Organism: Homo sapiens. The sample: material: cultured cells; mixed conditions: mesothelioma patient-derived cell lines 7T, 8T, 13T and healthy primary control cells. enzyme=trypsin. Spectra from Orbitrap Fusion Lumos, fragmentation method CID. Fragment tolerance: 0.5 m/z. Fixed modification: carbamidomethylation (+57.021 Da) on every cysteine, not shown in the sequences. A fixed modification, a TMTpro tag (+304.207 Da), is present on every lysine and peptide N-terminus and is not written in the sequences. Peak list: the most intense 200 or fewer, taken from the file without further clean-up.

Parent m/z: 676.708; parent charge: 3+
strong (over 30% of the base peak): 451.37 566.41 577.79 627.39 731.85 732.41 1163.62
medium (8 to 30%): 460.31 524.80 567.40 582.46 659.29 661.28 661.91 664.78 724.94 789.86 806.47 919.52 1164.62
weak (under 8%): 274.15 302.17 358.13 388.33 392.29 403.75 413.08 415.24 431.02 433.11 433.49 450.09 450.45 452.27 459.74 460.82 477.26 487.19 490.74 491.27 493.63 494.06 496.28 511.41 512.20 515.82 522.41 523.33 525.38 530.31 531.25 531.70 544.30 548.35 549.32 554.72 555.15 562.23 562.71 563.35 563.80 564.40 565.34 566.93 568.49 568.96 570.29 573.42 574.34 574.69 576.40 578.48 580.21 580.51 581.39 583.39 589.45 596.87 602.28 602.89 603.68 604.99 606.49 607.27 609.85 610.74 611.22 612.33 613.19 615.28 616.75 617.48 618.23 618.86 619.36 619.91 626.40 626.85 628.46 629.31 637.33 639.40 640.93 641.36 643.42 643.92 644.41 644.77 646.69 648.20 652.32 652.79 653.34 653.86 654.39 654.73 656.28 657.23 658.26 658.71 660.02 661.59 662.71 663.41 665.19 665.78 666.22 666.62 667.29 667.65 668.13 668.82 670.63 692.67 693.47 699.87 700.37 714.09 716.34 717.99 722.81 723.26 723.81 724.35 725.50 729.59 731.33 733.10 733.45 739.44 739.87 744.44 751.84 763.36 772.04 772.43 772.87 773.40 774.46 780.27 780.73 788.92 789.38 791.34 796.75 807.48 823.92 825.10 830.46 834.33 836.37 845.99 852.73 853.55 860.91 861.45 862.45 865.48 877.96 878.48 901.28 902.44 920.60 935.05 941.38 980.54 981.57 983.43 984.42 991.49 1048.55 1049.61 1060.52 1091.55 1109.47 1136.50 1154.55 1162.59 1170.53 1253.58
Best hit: STLAEIEDWLDK, confident, 99%
Modified residues: only the fixed ones; Formula: C79[13C]14H148N16[15N]4O29; Monoisotopic mass: 2027.1072 Da; Cleavages seen: 8 of 11; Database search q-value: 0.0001; Taxon: Homo sapiens; Residues whose order the peaks leave open: T2-L3, A4-E5, W9-L10
Fragment matches: 392.29 [b1+]; 451.37 [y1+]; 452.27 [y1+ iso1]; 460.31 [b6++]; 524.80 [b7++]; 548.35 [y2-H2O+]; 549.32 [y2-H2O+ iso1]; 566.41 [y2+]; 578.48 [a3+]; 582.46 [b8++]; 606.49 [b3+]; 731.85 [b10++]; 789.86 [b11++]; 806.47 [b5+]; 807.48 [b5+ iso1]; 865.48 [y4+]; 919.52 [b6+]; 920.60 [b6+ iso1]; 980.54 [y5+]; 981.57 [y5+ iso1]; 1048.55 [b7+]; 1049.61 [b7+ iso1]; 1163.62 [b8+]; 1164.62 [b8+ iso1]